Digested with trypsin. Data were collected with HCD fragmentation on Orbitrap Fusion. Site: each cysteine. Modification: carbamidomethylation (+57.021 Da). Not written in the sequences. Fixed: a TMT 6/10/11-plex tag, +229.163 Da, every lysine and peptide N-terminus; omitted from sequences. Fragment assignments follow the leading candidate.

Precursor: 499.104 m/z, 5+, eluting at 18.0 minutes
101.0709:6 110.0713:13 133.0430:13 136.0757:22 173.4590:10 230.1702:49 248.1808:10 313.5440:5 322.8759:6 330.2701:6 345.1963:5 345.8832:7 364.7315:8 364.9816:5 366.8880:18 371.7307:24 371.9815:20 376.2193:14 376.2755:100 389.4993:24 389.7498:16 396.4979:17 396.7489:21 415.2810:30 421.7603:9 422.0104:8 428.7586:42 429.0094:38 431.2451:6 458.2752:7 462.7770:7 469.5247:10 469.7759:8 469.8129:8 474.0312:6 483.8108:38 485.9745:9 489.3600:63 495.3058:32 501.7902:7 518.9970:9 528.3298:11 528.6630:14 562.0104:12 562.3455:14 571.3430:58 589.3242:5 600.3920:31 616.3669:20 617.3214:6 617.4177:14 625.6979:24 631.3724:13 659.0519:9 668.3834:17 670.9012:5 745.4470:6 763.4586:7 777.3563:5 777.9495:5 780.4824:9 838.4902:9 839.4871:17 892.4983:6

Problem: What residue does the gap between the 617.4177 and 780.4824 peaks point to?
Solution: The step is 163.0647; tyrosine (Y) has residue mass 163.0633 and matches it.

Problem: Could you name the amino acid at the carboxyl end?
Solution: Lysine [K].

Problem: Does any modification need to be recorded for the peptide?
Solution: No modifications to list.

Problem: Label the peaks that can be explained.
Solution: 101.0709: Q immonium, 110.0713: H immonium, 133.0430: C(cam) immonium, 136.0757: Y immonium, 230.1702: tag ion, 322.8759: b4^3, 376.2193: b5^3, 376.2755: y1, 415.2810: b3^2, 483.8108: b4^2, 489.3600: y2, 495.3058: b6^3, 528.3298: b7^3, 528.6630: b7^3+i, 571.3430: b8^3, 600.3920: y3-17, 617.4177: y3, 625.6979: b9^3, 668.3834: b10^3, 780.4824: y4, 892.4983: y5-17

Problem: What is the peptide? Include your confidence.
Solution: LKEHCKVEYQIK (near certain)

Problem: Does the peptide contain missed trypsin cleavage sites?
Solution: n = 2; after K2 and K6.